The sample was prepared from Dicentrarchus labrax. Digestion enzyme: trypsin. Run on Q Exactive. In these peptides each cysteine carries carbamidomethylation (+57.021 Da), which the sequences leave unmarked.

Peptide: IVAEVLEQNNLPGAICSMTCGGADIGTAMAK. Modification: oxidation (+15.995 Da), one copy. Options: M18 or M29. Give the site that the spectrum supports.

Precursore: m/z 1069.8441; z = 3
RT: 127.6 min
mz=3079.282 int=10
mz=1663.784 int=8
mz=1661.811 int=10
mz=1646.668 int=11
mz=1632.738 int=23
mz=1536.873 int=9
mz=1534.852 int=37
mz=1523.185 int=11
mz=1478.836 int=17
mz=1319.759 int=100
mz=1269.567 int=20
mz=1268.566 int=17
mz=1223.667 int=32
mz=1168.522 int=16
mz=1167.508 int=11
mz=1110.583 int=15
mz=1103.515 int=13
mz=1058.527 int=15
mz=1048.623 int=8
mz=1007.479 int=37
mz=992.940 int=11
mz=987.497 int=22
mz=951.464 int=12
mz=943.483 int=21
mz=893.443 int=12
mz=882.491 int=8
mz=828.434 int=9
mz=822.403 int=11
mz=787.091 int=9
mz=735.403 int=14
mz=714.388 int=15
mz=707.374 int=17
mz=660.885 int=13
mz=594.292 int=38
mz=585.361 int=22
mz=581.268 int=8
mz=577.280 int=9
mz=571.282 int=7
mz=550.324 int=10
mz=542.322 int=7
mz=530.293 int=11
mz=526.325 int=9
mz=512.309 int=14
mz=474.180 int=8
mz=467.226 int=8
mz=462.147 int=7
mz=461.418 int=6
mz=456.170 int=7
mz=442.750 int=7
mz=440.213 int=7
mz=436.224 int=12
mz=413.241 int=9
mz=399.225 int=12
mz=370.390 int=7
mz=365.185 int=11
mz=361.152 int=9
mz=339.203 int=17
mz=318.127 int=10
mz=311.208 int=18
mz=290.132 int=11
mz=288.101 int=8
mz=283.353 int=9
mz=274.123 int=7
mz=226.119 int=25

M29 is the site: IVAEVLEQNNLPGAICSMTCGGADIGTAM(+15.99)AK. Ion evidence (y6 at 594.292, y11 at 1007.479 and y13 at 1268.566) fits M29, not M18.

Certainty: almost certain, 99%
Peaks accounted for:
y6: 594.29
y11: 1007.48
b11: 1223.67
internal PGA: 226.12
y11-CH4SO: 943.48
y13 isotope: 1269.57
internal LPGA: 339.20
y13: 1268.57
y7: 707.37
b10: 1110.58
b5: 512.31
y12-CH4SO: 1103.52
y9: 893.44
y4: 436.22
internal VAEV: 399.23
y8: 822.40
y16: 1646.67
y3: 365.19
y6-CH4SO: 530.29
y12: 1167.51
y20++: 992.94
b4: 413.24
internal ICS: 361.15
b8: 882.49
y10-NH3++: 467.23